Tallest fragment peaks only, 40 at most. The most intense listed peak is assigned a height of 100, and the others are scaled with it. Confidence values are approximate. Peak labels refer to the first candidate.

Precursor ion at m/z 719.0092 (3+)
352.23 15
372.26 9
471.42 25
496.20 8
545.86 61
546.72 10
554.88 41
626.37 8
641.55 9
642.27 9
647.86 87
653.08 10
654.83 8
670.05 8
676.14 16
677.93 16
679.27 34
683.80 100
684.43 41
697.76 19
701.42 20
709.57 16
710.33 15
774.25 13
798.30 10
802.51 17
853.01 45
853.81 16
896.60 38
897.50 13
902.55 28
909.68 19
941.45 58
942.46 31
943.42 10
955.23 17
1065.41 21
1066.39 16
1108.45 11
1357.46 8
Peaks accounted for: y8 (774.25); y13 (1357.46); y13^2 (679.27); y15^2 +FV (802.51); y16^2 +T (853.01); y17^2 +V (902.55); y18^3 +H (647.86); b3 +TLH (352.23); b7 (798.30); y6-H2O (642.27)
Candidates, best first:
#1 TLHVTFVPDEEIGGHDGM[+15.9949]GK | 0.90
Mods: oxidation on M18
Elemental formula: C93H143N25O32S
Precursor mass error: +0.3 ppm
Explained intensity: 28%
Backbone bonds with an ion: 6 of 19
Source protein: N-acyl-aliphatic-L-amino acid amidohydrolase (KP509_15G005100, A0A8T2T0R0)
Location: 158-177
Organism: Ceratopteris richardii
Neutral mass: 2154.006 Da
Order not shown by the fragments: T1-L2, F6-V7, P8-I12, G13-K20

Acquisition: The biological material was derived from Ceratopteris richardii. Enzymatic digestion was performed using trypsin. Mass spectrometer: Orbitrap Fusion. Fragments were measured at unit resolution, so match them within 0.5 m/z.